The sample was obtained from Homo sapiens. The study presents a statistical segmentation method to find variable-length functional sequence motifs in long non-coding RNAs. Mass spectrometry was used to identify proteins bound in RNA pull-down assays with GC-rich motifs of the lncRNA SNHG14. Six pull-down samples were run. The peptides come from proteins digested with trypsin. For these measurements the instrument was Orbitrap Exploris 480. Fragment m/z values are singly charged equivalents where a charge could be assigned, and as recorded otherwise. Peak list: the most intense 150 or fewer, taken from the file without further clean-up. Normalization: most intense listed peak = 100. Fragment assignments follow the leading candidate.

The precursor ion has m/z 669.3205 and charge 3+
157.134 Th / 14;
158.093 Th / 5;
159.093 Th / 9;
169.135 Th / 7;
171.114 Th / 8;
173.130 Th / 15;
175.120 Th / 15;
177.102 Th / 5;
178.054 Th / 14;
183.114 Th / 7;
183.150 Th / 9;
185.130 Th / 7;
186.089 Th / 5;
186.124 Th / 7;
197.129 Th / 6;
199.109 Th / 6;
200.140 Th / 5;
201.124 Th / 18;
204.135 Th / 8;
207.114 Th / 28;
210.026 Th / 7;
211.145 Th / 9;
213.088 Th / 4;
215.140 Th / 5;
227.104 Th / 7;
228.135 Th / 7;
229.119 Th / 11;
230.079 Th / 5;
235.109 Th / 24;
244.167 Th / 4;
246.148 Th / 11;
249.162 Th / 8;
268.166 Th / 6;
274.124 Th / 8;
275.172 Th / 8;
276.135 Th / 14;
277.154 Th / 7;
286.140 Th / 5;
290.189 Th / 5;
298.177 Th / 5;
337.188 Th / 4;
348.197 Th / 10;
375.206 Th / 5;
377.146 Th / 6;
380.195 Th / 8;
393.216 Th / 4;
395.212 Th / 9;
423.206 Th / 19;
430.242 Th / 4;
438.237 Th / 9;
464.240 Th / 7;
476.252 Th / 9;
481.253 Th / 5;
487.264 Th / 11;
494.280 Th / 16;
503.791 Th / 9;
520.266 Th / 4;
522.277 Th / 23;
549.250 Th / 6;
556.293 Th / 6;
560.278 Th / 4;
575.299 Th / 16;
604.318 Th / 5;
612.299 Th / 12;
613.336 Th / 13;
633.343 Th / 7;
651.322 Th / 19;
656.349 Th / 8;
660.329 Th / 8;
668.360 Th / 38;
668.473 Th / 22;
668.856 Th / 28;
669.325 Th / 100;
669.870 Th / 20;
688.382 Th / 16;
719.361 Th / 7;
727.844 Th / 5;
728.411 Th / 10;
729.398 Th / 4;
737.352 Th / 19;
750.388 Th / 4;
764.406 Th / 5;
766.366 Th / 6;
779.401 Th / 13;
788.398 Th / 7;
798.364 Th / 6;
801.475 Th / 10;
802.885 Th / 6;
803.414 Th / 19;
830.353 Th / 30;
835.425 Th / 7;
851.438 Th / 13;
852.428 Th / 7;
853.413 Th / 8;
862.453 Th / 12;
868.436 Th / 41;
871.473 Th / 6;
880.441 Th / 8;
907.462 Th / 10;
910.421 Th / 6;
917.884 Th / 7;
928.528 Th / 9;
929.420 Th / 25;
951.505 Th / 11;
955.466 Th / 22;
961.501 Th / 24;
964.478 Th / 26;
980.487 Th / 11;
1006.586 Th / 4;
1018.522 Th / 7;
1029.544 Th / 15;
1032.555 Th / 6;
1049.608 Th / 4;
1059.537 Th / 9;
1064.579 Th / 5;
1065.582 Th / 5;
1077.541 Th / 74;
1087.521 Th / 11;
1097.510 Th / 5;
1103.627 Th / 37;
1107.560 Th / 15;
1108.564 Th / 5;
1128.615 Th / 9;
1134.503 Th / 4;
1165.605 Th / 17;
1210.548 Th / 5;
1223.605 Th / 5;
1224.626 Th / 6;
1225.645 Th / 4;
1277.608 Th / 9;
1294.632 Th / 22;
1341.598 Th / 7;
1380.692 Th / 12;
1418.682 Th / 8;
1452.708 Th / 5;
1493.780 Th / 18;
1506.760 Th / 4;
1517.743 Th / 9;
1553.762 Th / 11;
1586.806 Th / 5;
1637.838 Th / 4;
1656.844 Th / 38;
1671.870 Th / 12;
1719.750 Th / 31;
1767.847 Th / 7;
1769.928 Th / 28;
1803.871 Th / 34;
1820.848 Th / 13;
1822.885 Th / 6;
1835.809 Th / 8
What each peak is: 199.11: b3-NH3²⁺; 651.32: y5; 669.33: p³⁺; 764.41: y6; 830.35: b7; 851.44: y7; 929.42: b8; 980.49: y8; 1059.54: y9-H2O; 1077.54: y9; 1820.85: y16
ID: K(cam)EVEGDDVPESIMLEMK
Certainty: 30%
Alternatives: (cam)-KEVEGDDVPESIMLEMK - 5%
Positional isomers that this scan does not fully resolve.